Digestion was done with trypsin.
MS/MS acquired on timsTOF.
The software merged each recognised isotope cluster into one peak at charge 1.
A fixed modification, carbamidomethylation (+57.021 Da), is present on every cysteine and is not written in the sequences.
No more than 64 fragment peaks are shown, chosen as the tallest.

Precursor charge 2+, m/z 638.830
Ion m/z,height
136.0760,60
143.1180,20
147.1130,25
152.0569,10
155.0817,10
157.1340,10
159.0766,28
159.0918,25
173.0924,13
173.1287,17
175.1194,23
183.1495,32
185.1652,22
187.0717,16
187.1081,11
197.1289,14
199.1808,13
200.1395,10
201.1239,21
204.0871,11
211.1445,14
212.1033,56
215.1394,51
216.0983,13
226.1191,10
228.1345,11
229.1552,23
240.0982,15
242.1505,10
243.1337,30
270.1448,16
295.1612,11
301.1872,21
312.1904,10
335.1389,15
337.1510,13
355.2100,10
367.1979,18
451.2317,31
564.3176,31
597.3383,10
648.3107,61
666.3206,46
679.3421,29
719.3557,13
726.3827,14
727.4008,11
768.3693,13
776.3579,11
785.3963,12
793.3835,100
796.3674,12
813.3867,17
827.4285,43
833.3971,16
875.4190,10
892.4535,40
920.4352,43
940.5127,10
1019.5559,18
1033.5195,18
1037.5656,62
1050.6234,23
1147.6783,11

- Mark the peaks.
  {"147.1130": "y1", "355.2100": "y3", "597.3383": "y5", "726.3827": "y6", "827.4285": "y7", "940.5127": "y8", "1037.5656": "y9", "240.0982": "b2", "337.1510": "b3", "1019.5559": "y9-18", "212.1033": "a2"}

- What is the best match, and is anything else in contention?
  * [Gln->pyro-Glu]-QQPLTELEAHK: 98%

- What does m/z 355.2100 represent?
  The identity of the m/z 355.2100 peak is y3: the last 3 residues (AHK), charge 1+.

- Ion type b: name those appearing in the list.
  b2 and b3.

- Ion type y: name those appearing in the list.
  y1, y3, y5, y6, y7, y8 and y9.